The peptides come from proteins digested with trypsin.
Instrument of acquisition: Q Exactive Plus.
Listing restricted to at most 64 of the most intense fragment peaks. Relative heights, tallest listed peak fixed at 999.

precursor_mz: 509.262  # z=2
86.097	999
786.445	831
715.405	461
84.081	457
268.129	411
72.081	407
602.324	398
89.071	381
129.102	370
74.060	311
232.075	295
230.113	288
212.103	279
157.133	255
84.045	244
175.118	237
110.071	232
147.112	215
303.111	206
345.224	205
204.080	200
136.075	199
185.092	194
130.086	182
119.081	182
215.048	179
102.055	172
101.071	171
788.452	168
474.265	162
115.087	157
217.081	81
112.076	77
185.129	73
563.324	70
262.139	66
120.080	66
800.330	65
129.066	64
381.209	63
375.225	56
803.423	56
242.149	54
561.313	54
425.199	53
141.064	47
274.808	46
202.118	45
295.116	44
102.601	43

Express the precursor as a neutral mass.
Evaluating 2 × (m/z − 1.00728) gives 1016.509 Da.

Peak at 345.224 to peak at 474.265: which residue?
The spacing comes out at 129.041. That corresponds to glutamate (E), residue mass 129.043.

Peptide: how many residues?
Its length is 9 residues.

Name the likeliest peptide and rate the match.
* AC[+57.0215]ALQEGLR | secure

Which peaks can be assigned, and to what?
84.045 imm(E-H2O), 86.097 imm(L/I), 101.071 imm(Q), 102.055 imm(E), 175.118 y1, 204.080 a2, 232.075 b2, 303.111 b3, 345.224 y3, 474.265 y4, 602.324 y5, 715.405 y6, 786.445 y7

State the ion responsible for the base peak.
Assignment for m/z 86.097: imm(L/I), i.e. the immonium ion of leucine or isoleucine.

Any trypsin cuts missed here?
None.